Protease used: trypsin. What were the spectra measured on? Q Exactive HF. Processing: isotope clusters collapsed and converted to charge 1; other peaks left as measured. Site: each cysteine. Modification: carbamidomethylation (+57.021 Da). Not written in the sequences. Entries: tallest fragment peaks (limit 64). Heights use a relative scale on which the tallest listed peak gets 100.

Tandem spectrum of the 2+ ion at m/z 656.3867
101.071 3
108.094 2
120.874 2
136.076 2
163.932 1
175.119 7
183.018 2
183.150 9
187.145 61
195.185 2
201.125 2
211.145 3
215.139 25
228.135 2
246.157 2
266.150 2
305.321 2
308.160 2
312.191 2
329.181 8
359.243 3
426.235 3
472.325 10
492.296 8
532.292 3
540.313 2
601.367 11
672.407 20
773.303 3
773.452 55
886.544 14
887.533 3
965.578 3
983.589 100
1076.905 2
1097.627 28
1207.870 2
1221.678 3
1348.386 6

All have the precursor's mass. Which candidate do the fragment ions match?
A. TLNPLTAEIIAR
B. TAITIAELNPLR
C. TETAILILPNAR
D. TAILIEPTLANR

The answer is A.

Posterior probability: 0.99
Peaks accounted for: y(1) 175.119 | y(2) 246.157 | y(3) 359.243 | y(4) 472.325 | y(5) 601.367 | y(6) 672.407 | y(7) 773.452 | y(8) 886.544 | y(9) 983.589 | y(9)++ 492.296 | y(10) 1097.627 | b(2) 215.139 | b(3) 329.181 | b(4) 426.235 | y(9)-H2O 965.578 | y(10)-H2O++ 540.313 | a(2) 187.145 | int PL-CO 183.150 | int PL 211.145 | int LN 228.135 | int PLT 312.191